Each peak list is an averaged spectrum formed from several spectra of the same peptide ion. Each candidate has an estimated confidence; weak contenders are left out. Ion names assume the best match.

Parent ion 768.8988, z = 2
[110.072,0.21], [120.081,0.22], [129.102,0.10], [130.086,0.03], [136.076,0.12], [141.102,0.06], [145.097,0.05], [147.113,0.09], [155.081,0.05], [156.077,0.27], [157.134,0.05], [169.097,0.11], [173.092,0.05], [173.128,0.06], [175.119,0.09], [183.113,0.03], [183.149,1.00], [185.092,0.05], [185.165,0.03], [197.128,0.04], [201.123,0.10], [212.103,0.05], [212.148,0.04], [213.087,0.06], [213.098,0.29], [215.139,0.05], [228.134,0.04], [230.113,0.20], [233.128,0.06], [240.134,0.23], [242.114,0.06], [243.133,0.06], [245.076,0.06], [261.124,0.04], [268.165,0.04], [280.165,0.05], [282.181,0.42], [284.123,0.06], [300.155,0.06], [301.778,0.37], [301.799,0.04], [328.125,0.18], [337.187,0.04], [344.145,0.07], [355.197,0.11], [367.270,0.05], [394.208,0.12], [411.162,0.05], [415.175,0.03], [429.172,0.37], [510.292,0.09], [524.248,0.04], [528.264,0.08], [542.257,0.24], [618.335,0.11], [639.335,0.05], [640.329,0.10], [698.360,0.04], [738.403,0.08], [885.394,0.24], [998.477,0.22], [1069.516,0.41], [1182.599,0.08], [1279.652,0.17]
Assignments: 156.08 = y1 +H, 213.10 = y2 +G, 328.13 = y3 +D, 429.17 = y4 +T, 542.26 = y5 +I, 885.39 = y8 +DEV, 998.48 = y9 +L, 1069.52 = y10 +A, 1182.60 = y11 +I, 1279.65 = y12 +P, 640.33 = y12^2, 355.20 = b4, 411.16 = y4-H2O, 524.25 = y5-H2O, 240.13 = b3-H2O, 337.19 = b4-H2O, 173.13 = int(SL-CO), 183.11 = int(SL-H2O), 197.13 = int(IT-H2O), 201.12 = int(SL), 215.14 = int(IT), 245.08 = int(DE), 282.18 = int(PIA), 300.16 = int(ALD), 344.15 = int(DEV), 510.29 = int(PIALD), 639.34 = int(PIALDE), 110.07 = immonium H
Candidates, best first:
1) GSLPIALDEVITDGH | secure, 99%
Calculated mass: 1535.7831 Da; Share of listed intensity explained: 53%; Protein: Bifunctional aldehyde-alcohol dehydrogenase AdhE (adhE, P0A9Q7); Protein positions: 465-479; Order not shown by the fragments: G1-L3, D8-V10

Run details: The analysed material came from Escherichia coli. Fragmentation: HCD.